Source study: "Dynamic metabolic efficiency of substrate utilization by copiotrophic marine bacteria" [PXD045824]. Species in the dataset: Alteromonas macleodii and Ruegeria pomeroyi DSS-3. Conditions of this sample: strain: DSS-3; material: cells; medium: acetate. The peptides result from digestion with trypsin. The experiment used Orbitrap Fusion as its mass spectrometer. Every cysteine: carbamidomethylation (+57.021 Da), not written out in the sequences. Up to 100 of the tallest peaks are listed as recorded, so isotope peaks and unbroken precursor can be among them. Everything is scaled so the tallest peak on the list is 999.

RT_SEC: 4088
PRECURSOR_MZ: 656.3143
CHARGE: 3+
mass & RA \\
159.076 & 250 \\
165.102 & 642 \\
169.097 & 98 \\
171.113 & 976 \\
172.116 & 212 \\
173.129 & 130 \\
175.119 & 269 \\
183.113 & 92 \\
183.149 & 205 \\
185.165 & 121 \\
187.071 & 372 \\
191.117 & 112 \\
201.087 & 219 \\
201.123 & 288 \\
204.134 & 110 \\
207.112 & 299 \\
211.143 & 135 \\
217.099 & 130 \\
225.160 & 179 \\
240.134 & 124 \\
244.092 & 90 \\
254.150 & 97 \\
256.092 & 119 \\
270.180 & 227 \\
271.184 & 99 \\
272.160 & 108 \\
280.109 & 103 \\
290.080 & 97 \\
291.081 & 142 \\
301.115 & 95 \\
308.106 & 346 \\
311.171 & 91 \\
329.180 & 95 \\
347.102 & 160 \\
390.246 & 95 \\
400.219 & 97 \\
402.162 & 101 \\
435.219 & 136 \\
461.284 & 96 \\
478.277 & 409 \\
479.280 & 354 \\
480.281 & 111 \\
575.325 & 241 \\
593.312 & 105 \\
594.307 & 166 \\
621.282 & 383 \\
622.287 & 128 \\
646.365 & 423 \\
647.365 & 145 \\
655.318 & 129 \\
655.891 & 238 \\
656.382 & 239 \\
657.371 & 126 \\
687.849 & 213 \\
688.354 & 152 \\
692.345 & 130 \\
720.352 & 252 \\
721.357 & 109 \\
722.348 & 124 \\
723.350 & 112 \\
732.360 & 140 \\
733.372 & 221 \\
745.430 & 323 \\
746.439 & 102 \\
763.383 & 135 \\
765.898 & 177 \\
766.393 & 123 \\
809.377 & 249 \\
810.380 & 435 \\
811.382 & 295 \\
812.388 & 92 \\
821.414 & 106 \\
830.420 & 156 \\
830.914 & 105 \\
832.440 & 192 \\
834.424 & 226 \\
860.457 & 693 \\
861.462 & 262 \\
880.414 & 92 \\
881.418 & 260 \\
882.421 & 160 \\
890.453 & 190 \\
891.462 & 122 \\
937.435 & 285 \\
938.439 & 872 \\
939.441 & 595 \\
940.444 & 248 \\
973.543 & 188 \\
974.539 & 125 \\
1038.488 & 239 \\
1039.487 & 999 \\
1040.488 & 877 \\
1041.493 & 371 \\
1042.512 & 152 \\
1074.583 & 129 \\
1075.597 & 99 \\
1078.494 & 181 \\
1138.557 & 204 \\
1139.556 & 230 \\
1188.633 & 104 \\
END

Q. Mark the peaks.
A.
390.246  y3 +SRK
461.284  y4 +A
575.325  y5 +N
646.365  y6 +A
745.430  y7 +V
860.457  y8 +D
973.543  y9 +I
1074.583  y10 +T
1188.633  y11 +N
687.849  y13++ +GE
765.898  y15++ +GV
830.420  y16++ +E
308.106  b2 +FC
821.414  y16-H2O++
280.109  a2
301.115  internal-GEN
311.171  internal-NTI-H2O
329.180  internal-NTI
347.102  internal-CEG
402.162  internal-GENT
647.365  y6 isotope
688.354  y13++ isotope
746.439  y7 isotope
766.393  y15++ isotope
861.462  y8 isotope
974.539  y9 isotope

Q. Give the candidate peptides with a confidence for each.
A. FCEGVGENTIDVANASRK
Probability: 99%